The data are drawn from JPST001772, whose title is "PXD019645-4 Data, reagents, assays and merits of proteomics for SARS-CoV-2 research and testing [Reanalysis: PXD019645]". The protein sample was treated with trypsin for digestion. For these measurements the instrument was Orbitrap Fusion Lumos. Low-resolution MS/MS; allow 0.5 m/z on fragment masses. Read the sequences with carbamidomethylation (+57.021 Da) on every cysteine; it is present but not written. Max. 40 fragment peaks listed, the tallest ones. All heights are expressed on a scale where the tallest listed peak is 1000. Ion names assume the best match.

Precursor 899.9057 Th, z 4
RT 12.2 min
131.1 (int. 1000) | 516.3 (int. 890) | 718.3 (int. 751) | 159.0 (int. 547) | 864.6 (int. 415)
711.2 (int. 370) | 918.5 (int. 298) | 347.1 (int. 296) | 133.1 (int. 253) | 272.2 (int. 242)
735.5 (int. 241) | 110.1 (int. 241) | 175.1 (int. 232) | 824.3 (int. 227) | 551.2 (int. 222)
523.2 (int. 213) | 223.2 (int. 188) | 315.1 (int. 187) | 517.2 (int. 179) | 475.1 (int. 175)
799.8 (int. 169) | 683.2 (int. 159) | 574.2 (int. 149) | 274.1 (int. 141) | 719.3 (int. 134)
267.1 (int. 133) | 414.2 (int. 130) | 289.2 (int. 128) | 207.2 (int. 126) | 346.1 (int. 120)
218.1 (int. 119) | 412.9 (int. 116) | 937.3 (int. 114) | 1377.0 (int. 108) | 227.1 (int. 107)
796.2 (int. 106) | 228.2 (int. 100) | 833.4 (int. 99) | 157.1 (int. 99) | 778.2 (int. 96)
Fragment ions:
y1: 175.1
y2: 289.2
y4: 516.3
y6: 718.3
y7: 833.4
y12^2: 735.5
y13^2: 799.8
y14^2: 864.6
y23^2: 1377.0
b2: 159.0
b3: 272.2
y1-H2O: 157.1
b4-H2O: 414.2
a2: 131.1
y19^3 or b14^2: 778.2
Imm-H: 110.1
y4 M+1: 517.2
y6 M+1: 719.3
Sequences that fit:
- SALCGEQVHILGCEVSEEEFREGFDSDINNR - 90%
Modifications: only the fixed ones
Chemical formula: C149H230N44O56S2
Theoretical neutral mass: 3595.5944 Da
Precursor error: -0.2 ppm
Matched intensity: 59%
Bonds covered: 11 of 30
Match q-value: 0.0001